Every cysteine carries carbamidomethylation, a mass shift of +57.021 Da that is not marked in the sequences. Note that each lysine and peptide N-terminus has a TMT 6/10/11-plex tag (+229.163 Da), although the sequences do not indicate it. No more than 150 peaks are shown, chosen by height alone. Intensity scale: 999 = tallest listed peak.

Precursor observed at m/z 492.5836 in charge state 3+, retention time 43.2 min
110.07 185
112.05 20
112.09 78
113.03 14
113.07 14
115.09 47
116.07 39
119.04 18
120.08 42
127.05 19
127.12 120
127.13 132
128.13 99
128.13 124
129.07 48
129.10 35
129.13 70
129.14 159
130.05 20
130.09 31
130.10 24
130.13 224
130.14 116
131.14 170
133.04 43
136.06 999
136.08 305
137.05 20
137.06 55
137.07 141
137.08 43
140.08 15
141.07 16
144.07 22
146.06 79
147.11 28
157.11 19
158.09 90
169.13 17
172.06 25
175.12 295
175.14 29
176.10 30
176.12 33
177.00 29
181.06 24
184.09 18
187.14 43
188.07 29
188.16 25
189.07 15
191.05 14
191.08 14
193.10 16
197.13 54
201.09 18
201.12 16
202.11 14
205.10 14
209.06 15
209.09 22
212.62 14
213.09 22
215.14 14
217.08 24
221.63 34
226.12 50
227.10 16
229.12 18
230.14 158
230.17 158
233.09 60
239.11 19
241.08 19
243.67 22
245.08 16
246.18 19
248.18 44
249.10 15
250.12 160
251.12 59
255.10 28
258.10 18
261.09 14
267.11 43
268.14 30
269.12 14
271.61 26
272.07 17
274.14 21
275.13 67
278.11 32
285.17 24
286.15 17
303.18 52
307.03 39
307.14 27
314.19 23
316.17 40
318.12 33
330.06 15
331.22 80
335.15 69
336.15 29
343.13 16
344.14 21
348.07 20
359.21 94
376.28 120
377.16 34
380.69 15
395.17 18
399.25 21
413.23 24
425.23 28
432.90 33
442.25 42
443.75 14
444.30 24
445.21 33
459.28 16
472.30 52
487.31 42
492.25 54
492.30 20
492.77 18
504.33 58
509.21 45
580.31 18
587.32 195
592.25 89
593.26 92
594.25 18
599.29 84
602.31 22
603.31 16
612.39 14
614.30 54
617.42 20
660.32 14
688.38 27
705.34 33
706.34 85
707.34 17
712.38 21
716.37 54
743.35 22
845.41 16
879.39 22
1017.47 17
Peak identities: 112.09: R-NH3 immonium; 127.12: reporter ion; 127.13: reporter ion; 128.13: reporter ion; 128.13: reporter ion; 129.13: reporter ion; 129.14: reporter ion; 130.13: reporter ion; 130.14: reporter ion; 131.14: reporter ion; 157.11: y1-H2O; 158.09: y1-NH3; 175.12: y1; 176.12: y1+i; 221.63: y3-NH3(2+); 230.14: y3(2+); 230.17: intact tag; 314.19: y2-NH3; 316.17: y5(2+); 331.22: y2; 359.21: b1; 380.69: y6(2+); 442.25: y3-NH3; 444.30: a2; 445.21: y7(2+); 459.28: y3; 472.30: b2; 587.32: b3; 614.30: y5-NH3; 688.38: a4; 716.37: b4; 743.35: y6-NH3; 845.41: b5; 1017.47: b7
Possible sequences:
1) ELDEEGN(deam)QRR (confidence 99%)
Error: +5.1 ppm | Intensity explained: 36% | Bonds covered: 8 of 9 | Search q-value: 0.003 | From protein: Rho-associated protein kinase 1 (ROCK1, Q13464) | Precursor neutral mass: 1474.729 Da | Order taken from the database: G6-N7

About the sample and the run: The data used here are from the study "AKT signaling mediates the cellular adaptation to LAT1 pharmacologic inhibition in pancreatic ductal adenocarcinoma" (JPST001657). Origin (species): Homo sapiens. The proteins were cleaved with trypsin. MS instrument: Q Exactive.